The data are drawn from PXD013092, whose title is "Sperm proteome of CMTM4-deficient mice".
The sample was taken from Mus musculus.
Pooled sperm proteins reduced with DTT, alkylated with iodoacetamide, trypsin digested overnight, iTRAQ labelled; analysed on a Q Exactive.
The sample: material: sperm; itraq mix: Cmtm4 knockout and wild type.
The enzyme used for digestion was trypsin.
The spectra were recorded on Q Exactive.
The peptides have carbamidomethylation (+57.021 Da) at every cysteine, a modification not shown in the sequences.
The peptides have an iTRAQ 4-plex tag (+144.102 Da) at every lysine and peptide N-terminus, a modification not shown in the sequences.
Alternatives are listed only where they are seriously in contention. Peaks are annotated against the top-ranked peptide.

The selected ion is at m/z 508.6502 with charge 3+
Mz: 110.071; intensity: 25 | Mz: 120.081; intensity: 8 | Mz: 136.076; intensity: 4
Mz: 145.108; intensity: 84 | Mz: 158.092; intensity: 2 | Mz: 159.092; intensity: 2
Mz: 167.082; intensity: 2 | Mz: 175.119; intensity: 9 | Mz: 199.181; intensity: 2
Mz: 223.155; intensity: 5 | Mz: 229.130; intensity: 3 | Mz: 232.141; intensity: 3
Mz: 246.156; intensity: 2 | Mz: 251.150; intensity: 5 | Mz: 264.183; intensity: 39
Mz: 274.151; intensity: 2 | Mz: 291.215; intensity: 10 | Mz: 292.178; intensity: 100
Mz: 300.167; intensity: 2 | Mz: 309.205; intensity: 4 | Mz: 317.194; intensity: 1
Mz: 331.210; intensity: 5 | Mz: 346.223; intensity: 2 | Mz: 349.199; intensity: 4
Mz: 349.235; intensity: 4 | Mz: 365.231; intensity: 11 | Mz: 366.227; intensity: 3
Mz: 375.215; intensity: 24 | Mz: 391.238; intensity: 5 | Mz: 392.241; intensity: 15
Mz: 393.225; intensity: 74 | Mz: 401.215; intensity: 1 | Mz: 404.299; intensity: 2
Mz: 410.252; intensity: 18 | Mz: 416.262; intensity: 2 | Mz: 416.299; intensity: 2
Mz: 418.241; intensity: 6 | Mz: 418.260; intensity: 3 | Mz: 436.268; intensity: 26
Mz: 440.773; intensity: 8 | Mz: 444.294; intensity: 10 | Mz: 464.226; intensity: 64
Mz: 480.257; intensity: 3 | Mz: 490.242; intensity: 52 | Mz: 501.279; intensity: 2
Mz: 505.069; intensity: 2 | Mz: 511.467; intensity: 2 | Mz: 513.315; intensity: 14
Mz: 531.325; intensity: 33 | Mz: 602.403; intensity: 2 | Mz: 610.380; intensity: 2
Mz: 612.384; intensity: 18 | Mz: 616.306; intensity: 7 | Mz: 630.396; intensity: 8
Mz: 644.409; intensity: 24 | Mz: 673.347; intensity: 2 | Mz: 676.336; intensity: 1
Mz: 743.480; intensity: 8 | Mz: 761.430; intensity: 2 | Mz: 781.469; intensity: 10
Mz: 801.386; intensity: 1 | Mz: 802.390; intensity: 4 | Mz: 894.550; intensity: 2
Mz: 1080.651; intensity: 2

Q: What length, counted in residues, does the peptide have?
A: Its length is 13 residues.

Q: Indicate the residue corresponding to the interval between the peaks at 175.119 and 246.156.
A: The peaks are 71.037 apart, matching alanine (A) with residue mass 71.037.

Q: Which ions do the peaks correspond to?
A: imm. H 110.071, intact tag 145.108, y1-17 158.092, y1 175.119, y2-17 229.130, b1 232.141, y2 246.156, y3-17 300.167, y3 317.194, b2 331.210, y7^2 391.238, y4-17 401.215, a3 416.299, y4 418.241, b7^2 440.773, b3 444.294, b4-18 513.315, b4 531.325, a5 602.403, b5-18 612.384, b5 630.396, y6 644.409, b6 743.480, y7 781.469, y8 894.550, y10 1080.651

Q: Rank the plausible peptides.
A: SVISVIHLITAAR, probability 99%

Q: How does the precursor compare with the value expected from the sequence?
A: The calculated m/z comes out at 508.6512, for an error of -1.9 ppm.

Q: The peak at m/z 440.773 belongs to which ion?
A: Assignment for m/z 440.773: b7^2, i.e. the first 7 residues (SVISVIH), charge 2+.

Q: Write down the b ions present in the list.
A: b1, b2, b3, b4, b5, b6 and b7.